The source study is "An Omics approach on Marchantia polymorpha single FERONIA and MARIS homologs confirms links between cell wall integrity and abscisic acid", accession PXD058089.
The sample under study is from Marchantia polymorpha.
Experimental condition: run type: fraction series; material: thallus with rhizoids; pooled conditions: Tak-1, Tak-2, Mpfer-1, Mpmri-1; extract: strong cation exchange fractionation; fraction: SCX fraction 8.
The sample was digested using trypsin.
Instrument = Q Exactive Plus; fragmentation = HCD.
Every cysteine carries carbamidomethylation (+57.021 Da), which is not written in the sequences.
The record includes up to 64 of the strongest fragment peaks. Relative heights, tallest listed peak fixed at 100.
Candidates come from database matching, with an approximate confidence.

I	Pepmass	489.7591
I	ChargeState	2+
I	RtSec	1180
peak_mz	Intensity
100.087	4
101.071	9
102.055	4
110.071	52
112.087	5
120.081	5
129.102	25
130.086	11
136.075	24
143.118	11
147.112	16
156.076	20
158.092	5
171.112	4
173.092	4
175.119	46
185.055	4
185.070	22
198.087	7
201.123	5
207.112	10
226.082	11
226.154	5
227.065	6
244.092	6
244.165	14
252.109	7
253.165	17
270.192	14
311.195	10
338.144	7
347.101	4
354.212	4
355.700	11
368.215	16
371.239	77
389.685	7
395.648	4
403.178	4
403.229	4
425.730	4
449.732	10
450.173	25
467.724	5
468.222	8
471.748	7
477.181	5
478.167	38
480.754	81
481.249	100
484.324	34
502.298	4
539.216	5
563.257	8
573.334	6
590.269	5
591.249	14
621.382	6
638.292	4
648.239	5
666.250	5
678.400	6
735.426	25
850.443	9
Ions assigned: 175.119 (y1 +R); 371.239 (y3 +PV); 484.324 (y4 +L); 621.382 (y5 +H); 311.195 (y5++); 678.400 (y6 +G); 735.426 (y7 +G); 368.215 (y7++); 850.443 (y8 +D); 425.730 (y8++); 244.092 (b2 +QD); 158.092 (y1-NH3); 354.212 (y3-NH3); 226.082 (b2-H2O); 227.065 (b2-NH3); 477.181 (b5-H2O); 478.167 (b5-NH3); 590.269 (b6-H2O); 591.249 (b6-NH3); 101.071 (a1); 480.754 (parent-H2O++); 481.249 (parent-NH3++); 252.109 (int(GGH)); 110.071 (imm H); 112.087 (imm R-NH3)
Possible sequences:
  QDGGHLPVR, 99%
Mods: none
Formula: C41H67N15O13
Calculated monoisotopic mass: 977.5043 Da
Intensity explained: 62%
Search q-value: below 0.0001
Source protein: 5-amino-6-(5-phosphoribosylamino)uracil reductase (AXG93_1774s1330, A0A176W314)
Protein positions: 238-246
Species: Marchantia polymorpha
Measured neutral mass: 977.504 Da